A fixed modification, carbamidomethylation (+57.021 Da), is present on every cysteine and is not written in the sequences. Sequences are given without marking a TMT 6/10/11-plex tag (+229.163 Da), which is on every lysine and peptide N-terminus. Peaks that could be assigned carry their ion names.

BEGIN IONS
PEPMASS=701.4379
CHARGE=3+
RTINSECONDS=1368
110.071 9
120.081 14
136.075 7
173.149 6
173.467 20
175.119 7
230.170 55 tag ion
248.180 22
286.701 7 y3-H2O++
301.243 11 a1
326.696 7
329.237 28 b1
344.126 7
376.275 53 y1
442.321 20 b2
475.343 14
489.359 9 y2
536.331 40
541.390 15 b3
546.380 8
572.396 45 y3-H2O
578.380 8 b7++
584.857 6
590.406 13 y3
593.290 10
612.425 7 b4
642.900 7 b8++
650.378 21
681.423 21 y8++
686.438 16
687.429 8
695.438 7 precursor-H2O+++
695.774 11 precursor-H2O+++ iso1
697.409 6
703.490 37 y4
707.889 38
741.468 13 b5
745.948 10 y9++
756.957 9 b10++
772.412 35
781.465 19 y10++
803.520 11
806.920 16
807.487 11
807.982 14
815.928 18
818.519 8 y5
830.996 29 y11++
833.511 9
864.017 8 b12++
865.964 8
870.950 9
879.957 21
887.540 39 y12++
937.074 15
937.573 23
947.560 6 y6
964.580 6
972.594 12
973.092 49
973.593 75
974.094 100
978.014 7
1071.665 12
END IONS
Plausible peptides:
* VIVAEGKEDITIK (prob. 99%)
Theoretical neutral mass: 2101.2967 Da; Explained intensity: 41%; From protein: Protein-serine/threonine kinase (CTHT_0013820, G0S1J5); Location: 361-373; Protein's organism: Chaetomium thermophilum; Observed mass: 2101.292 Da; Order not fixed by the main ion series: G6-K7

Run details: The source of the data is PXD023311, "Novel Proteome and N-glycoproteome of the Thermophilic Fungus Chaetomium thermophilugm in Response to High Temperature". Species: Thermochaetoides thermophila. Sample details: strain: CGMCC 3.17990; material: mycelium; medium: CCM medium; time: 3 days growth; temperature: 30, 50 and 55 °C mixed in one TMT set; fraction: 4. The digest was prepared with trypsin. Spectra were acquired by HCD fragmentation; the instrument was Q Exactive Plus.